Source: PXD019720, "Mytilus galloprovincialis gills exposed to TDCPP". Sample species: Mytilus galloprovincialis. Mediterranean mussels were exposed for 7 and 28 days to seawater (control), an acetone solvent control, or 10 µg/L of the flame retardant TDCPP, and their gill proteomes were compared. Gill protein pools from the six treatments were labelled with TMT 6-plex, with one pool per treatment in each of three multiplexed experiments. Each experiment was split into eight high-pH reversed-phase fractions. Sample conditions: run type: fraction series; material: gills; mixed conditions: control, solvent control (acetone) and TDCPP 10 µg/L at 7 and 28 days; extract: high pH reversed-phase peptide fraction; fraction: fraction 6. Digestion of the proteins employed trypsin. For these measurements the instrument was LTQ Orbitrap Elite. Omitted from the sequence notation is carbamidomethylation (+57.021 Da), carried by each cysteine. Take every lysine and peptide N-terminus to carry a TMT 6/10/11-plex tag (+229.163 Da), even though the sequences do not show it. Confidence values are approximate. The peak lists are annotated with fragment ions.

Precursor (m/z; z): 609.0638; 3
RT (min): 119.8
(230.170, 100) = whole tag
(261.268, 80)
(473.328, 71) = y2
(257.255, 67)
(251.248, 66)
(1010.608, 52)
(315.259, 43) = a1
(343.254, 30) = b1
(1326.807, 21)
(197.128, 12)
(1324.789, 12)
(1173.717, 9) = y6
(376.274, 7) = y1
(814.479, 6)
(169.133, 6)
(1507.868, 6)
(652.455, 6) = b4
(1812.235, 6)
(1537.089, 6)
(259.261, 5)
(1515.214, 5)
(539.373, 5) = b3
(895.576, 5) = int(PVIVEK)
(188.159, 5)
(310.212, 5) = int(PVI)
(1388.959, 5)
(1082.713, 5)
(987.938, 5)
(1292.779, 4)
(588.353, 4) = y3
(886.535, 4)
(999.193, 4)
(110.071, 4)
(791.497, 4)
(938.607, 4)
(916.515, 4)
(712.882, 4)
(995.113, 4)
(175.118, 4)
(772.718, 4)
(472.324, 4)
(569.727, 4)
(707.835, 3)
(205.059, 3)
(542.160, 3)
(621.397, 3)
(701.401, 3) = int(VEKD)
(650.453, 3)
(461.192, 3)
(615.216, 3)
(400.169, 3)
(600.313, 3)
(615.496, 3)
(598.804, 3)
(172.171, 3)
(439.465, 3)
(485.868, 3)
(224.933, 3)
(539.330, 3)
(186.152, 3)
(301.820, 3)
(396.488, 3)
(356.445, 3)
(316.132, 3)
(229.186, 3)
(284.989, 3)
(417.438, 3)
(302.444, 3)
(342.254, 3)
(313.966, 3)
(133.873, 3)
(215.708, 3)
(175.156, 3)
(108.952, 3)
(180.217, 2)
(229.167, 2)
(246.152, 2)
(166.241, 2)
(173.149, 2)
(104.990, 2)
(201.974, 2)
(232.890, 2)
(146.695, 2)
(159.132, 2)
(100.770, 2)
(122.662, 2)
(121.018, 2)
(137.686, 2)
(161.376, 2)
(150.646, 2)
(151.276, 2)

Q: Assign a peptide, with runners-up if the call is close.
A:
1. IPVIVEKDPK	firm, 99%

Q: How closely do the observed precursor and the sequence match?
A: The m/z calculates to 609.0637, so the error is +0.1 ppm.

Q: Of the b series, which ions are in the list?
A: b1, b3 and b4.